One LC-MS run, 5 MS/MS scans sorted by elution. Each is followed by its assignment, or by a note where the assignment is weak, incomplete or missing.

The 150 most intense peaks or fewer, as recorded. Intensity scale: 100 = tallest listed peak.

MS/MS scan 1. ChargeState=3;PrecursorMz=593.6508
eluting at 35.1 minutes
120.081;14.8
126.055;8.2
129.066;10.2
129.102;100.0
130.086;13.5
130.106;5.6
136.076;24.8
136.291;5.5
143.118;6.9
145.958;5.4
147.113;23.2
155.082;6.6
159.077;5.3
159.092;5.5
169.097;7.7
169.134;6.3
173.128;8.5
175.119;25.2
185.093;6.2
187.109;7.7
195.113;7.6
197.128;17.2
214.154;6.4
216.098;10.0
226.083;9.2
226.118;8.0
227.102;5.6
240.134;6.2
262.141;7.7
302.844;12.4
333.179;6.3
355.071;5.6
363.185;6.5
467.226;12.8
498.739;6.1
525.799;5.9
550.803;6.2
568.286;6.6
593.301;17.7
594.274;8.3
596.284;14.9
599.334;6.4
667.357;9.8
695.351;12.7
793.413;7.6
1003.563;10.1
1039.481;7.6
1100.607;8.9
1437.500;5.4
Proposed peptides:
  QIENPPPPLSSTKTNR, probability 0.90
Mass error: -0.9 ppm
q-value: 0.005
Precursor neutral mass: 1777.931 Da
Residues whose order the peaks leave open: Q1-P5, P8-L9, S10-N15
Marked peaks: y1 175.119; a2 214.154; b4-H2O 467.226; y10++ 550.803; y11++ 599.334; y7 793.413; y9 1003.563; y10 1100.607

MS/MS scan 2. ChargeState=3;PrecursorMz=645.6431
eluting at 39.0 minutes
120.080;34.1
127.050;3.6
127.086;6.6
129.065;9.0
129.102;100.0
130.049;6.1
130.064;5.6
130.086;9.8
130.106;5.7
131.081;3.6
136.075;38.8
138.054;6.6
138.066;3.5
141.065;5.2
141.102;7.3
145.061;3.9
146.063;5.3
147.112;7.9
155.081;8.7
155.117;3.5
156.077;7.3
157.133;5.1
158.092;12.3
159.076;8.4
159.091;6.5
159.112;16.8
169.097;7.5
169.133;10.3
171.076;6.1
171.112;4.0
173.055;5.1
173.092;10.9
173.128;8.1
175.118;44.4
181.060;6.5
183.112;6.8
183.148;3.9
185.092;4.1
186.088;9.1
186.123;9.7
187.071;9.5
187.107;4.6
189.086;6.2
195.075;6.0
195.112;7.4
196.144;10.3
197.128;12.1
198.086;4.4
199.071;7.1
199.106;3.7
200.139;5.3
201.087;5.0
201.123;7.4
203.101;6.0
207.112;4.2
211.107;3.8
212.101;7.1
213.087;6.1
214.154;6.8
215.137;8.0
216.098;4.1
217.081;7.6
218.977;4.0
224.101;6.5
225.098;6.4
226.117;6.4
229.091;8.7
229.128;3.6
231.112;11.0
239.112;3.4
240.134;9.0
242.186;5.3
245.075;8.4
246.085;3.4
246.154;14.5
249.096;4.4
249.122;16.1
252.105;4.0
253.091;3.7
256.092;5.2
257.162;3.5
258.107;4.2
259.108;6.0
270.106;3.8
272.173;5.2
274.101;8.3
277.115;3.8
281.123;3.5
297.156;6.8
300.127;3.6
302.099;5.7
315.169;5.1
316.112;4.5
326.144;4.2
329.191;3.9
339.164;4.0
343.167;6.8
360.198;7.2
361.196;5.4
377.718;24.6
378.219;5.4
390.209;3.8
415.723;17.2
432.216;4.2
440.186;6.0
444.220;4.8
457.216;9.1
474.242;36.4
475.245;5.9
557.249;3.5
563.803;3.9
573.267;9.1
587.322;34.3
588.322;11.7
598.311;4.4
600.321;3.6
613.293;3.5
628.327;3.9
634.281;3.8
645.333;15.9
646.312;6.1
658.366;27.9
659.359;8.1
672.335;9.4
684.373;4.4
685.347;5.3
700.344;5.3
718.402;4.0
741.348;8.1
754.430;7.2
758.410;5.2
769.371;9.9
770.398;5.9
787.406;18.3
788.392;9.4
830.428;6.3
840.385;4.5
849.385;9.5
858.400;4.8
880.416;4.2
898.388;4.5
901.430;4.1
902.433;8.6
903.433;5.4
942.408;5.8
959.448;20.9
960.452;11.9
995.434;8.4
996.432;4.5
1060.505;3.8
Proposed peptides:
  EFGKEVNATGDEAINNAR, probability 0.99
Mass error: -2.8 ppm
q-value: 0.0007
Precursor neutral mass: 1933.907 Da
Residues whose order the peaks leave open: E1-F2, G3-A8
Marked peaks: imm. F 120.080; y1-NH3 158.092; y1 175.118; y2-NH3 229.128; y2 246.154; a2 249.122; int TGD-H2O 256.092; b2-H2O 259.108; int TGD 274.101; b2 277.115; int NNA 300.127; int GDE 302.099; int DEA 316.112; y3-NH3 343.167; y3 360.198; b4-H2O 444.220; y4-NH3 457.216; y4 474.242; y4 M+1 475.245; b5-H2O 573.267; y5 587.322; y5 M+1 588.322; y6 658.366; b6-H2O 672.335; y7 787.406; b8-NH3 858.400; y8 902.433; y8 M+1 903.433; y9 959.448; y9 M+1 960.452; y10 1060.505

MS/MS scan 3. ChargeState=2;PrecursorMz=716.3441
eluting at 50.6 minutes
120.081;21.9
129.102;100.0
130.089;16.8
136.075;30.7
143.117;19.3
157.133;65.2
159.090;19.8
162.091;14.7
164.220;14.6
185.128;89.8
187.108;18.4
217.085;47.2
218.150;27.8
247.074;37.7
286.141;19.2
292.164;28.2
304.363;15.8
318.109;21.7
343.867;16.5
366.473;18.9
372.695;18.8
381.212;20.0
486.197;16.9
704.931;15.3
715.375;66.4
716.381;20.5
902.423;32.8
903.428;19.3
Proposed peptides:
  IAMDVASSEFYKA, probability 0.80
Precursor neutral mass: 1430.674 Da
Marked peaks: imm. F 120.081; imm. Y 136.075; a2 157.133; b2 185.128; y2 218.150; int DVA 286.141; y3 381.212; y8 902.423; y8 M+1 903.428

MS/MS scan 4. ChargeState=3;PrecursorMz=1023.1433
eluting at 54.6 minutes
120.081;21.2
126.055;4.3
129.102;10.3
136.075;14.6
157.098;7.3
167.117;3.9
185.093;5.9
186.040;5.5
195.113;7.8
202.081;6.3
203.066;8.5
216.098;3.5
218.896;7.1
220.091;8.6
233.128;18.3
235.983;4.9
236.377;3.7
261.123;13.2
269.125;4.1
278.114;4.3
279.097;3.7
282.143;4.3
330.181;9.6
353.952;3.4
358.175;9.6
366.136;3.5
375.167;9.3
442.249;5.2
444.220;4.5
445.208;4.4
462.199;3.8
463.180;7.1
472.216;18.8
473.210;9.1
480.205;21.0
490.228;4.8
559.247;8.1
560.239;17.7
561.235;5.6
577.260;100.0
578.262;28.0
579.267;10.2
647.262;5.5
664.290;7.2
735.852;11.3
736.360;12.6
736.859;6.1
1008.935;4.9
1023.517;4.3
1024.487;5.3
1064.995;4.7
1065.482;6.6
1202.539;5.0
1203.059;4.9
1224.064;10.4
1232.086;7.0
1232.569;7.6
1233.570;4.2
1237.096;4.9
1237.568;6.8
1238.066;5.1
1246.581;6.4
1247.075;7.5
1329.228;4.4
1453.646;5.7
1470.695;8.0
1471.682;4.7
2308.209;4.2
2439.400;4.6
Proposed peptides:
  ERRPGIEGGNAAFDSGGEGTGLFQSPPYNS, probability 0.90
Mass error: +0.4 ppm
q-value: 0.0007
Precursor neutral mass: 3066.408 Da
Residues whose order the peaks leave open: E1-R3, P4-D14, S15-G16, G17-L22, F23-Q24, P27-Y28, N29-S30
Marked peaks: imm. F 120.081; imm. Y 136.075; int SP-CO 157.098; int PP-CO 167.117; int SP 185.093; int PP 195.113; y2-H2O 202.081; y2-NH3 203.066; int QS 216.098; y2 220.091; int PY-CO 233.128; int PY 261.123; b2-NH3 269.125; int YN 278.114; int SPP 282.143; int PPY 358.175; int PYN 375.167; b3 442.249; int SPPY 445.208; y4-H2O 462.199; y4-NH3 463.180; int PPYN 472.216; y4 480.205; y5-H2O 559.247; y5 577.260; y5 M+1 578.262; y5 M+2 579.267; y6-NH3 647.262; y6 664.290; b14++ 735.852; b14++ M+1 736.360; b14++ M+2 736.859; b22++ 1064.995; b25-NH3++ 1237.568; b25-NH3++ M+1 1238.066; y14 1453.646; b14 1470.695

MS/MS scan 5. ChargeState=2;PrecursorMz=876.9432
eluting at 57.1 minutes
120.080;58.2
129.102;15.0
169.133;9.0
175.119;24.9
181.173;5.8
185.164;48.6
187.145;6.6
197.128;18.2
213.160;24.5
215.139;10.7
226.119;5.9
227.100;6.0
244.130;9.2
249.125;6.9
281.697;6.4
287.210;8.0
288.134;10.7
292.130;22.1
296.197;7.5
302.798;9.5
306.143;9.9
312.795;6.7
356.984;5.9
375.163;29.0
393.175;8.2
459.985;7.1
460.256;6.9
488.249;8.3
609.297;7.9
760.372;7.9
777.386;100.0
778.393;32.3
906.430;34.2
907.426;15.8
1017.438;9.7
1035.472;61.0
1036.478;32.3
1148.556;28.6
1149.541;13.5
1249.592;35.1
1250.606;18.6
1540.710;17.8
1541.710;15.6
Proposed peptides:
  LVSGFTIEEPASFAER, probability 0.99
Mass error: -0.7 ppm
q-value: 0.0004
Precursor neutral mass: 1751.872 Da
Residues whose order the peaks leave open: L1-V2, S3-F5, P10-A11, S12-E15
Marked peaks: imm. F 120.080; y1 175.119; a2 185.164; int TI-CO 187.145; int TI-H2O 197.128; b2 213.160; int TI 215.139; int VSG-H2O 226.119; int EP 227.100; int VSG 244.130; int FT 249.125; int GFT-H2O 288.134; int SGF 292.130; int GFT 306.143; int SGFT 393.175; y5 609.297; y7 777.386; y7 M+1 778.393; y8 906.430; y8 M+1 907.426; y9 1035.472; y9 M+1 1036.478; y10 1148.556; y11 1249.592; y11 M+1 1250.606; y14 1540.710; y14 M+1 1541.710

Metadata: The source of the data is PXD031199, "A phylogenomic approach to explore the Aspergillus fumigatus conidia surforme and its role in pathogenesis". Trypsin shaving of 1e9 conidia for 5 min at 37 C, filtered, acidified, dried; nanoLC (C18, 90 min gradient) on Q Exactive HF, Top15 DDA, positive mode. Conditions of this sample: material: conidial surface peptides (trypsin shaving); medium: potato dextrose agar. The protease used was trypsin. Mass spectrometer used: Q Exactive HF.